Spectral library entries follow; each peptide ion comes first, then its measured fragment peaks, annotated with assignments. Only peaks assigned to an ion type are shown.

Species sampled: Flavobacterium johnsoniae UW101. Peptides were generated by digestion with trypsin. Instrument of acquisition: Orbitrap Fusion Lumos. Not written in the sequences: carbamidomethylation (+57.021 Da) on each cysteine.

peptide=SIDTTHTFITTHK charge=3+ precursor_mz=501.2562
129.101  198 = y1-H2O
130.085  65 = y1-NH3
147.112  90 = y1
173.128  1000 = a2
201.122  89 = b2
211.118  24 = internal-TH-CO
239.113  96 = internal-TH
266.160  52 = y2-H2O
284.171  68 = y2
340.160  30 = internal-TTH
385.217  34 = y3
455.188  48 = internal-DTTH
483.760  42 = y8-H2O^2+
484.261  49 = y8-H2O^2+ 13C
486.266  64 = y4
492.764  75 = y8^2+
534.285  22 = y9-H2O^2+
543.289  27 = y9^2+
584.806  33 = y10-H2O^2+
593.814  45 = y10^2+
599.349  42 = y5
642.321  95 = y11-H2O^2+
651.327  146 = y11^2+
746.416  78 = y6
829.454  39 = y7-H2O
847.466  156 = y7
984.522  51 = y8
Confidence: high

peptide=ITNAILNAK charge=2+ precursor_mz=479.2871
129.101  1000 = y1-H2O
130.085  133 = y1-NH3
147.112  189 = y1
187.143  178 = a2
215.138  119 = b2
332.192  84 = y3
372.220  116 = y7^2+
445.275  203 = y4
558.359  117 = y5
629.397  94 = y6
743.436  179 = y7
844.484  116 = y8
Confidence: high

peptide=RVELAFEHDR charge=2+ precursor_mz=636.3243
120.080  61 = imm(F)
157.107  154 = y1-H2O
175.117  1000 = y1
229.117  45 = internal-VE
239.149  70 = b2-NH3
253.091  60 = internal-HD
290.145  82 = y2
368.191  68 = b3-NH3
385.217  161 = b3
427.201  360 = y3
491.755  113 = b8^2+
549.270  166 = b9^2+
552.311  88 = b5-NH3
569.338  63 = b5
627.324  68 = precursor-H2O^2+
627.810  904 = precursor-NH3^2+
688.406  116 = a6
703.310  115 = y5
716.403  128 = b6
774.348  109 = y6
817.451  219 = a7
828.421  149 = b7-NH3
845.445  466 = b7
887.431  220 = y7
1016.471  252 = y8
1080.504  165 = b9-NH3
1097.528  840 = b9
1115.541  457 = y9
Confidence: high

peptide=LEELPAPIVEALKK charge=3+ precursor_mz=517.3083
130.085  48 = y1-NH3
141.101  187 = internal-PA-CO
147.112  75 = y1
169.096  266 = internal-PA
183.148  229 = internal-LP-CO
211.143  161 = internal-LP
215.138  882 = a2
225.122  29 = b2-H2O
229.117  36 = internal-VE
231.096  41 = internal-EE-CO
241.081  53 = internal-EE-H2O
242.185  52 = internal-LK
243.133  588 = b2
259.091  220 = internal-EE
266.149  26 = internal-PAP
275.206  89 = y2
282.180  55 = internal-LPA
300.154  100 = internal-VEA
310.212  61 = internal-PIV
314.170  23 = internal-EAL
322.175  64 = internal-ELP-H2O
340.185  41 = internal-ELP
354.164  43 = b3-H2O
372.175  364 = b3
379.232  68 = internal-LPAP
388.290  54 = y3
411.222  34 = internal-ELPA
413.237  66 = internal-IVEA
439.253  59 = internal-PIVE
449.290  827 = y8^2+
457.264  45 = a4
459.327  126 = y4
469.227  34 = internal-EELP
478.301  43 = internal-PAPIV
484.808  82 = y9^2+
485.258  160 = b4
510.290  138 = internal-PIVEA
533.334  376 = y10^2+
570.358  40 = y5-H2O
582.310  45 = b5
588.368  219 = y5
607.342  47 = internal-PAPIVE
623.373  118 = internal-PIVEAL
653.347  193 = b6
687.436  543 = y6
750.398  35 = b7
800.519  206 = y7
879.561  25 = y8-H2O
897.571  1000 = y8
968.607  175 = y9
1065.659  542 = y10
Confidence: high